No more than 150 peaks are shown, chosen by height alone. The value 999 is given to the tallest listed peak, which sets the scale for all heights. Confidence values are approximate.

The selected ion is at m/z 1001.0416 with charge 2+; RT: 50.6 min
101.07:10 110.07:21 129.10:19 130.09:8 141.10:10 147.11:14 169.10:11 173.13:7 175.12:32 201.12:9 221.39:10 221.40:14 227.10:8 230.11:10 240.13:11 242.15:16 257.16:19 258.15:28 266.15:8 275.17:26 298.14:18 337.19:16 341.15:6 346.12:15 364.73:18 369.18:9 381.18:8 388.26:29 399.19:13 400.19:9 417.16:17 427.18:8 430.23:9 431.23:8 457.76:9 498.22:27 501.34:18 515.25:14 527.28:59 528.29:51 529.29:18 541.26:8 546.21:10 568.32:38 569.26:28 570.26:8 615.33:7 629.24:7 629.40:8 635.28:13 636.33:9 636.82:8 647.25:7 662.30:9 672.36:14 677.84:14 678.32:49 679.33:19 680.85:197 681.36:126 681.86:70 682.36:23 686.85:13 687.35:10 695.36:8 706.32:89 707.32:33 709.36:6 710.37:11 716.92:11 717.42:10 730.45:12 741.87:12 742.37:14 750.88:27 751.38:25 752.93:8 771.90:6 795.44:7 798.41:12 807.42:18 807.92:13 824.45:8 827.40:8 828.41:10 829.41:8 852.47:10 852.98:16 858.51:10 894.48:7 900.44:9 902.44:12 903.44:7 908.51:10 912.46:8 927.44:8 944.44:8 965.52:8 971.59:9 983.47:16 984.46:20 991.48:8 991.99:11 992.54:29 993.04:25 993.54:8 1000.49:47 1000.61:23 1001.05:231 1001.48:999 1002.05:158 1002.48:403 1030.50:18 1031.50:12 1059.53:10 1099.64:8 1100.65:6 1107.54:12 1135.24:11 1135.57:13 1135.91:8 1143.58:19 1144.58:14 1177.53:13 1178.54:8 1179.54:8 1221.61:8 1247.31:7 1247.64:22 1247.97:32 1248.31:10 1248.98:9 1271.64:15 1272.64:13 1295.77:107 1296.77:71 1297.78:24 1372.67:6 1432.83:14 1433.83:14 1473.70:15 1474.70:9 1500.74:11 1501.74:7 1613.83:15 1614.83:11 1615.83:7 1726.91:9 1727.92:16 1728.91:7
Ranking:
1. APEAEAHPVQIQTQLLQK (0.99)
Modifications: none | Theoretical neutral mass: 2000.0691 Da | Mass error: -0.2 ppm | Bonds covered: 16 of 17
Ion assignments:
y1 147.11
y2 275.17
y3 388.26
y4 501.34
y5 629.40
y6 730.45
y7 858.51
y8 971.59
y9 1099.64
y11 1295.77
y12 1432.83
y12^2 716.92
y15^2 852.47
y17^2 965.52
b2 169.10
b3 298.14
b4 369.18
b5 498.22
b6 569.26
b7 706.32
b9 902.44
b10 1030.50
b11 1143.58
b12 1271.64
b12^2 636.33
b13 1372.67
b13^2 686.85
b14 1500.74
b14^2 750.88
b15 1613.83
b15^2 807.42
b16 1726.91
y1-18 129.10
y1-17 130.09
y2-18 257.16
y2-17 258.15
b13-18^2 677.84
b14-18^2 741.87
b14-17^2 742.37
b15-18^2 798.41
a2 141.10
a6 541.26
a7 678.32
int. PE 227.10
int. QT 230.11
int. QI 242.15
int. PEAE 427.18
int. PEAEAH 635.28
Imm-Q 101.07
Imm-H 110.07
b6 M+1 570.26
b12^2 M+1 636.82
a7 M+1 679.33
b13^2 M+1 687.35
b7 M+1 707.32
y12^2 M+1 717.42
b14^2 M+1 751.38
b15^2 M+1 807.92
y15^2 M+1 852.98
b9 M+1 903.44
b10 M+1 1031.50
y9 M+1 1100.65
b11 M+1 1144.58
b12 M+1 1272.64
y11 M+1 1296.77
y11 M+2 1297.78
y12 M+1 1433.83
b14 M+1 1501.74
b15 M+1 1614.83
b15 M+2 1615.83
b16 M+1 1727.92
Further peaks fit a co-eluting peptide: SLLSGNHIAYDYHPPADK, 2+, precursor 999.49. Ions: b2 201.12, y4 430.23, y5 527.28, b7 709.36, y7 827.40

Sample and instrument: The sample was taken from Homo sapiens. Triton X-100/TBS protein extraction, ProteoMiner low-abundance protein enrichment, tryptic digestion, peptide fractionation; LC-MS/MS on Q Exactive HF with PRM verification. Experimental condition: material: bladder tissue; method: LC-MS/MS, Q Exactive HF. Proteins were proteolysed with trypsin. Precursors were fragmented using HCD.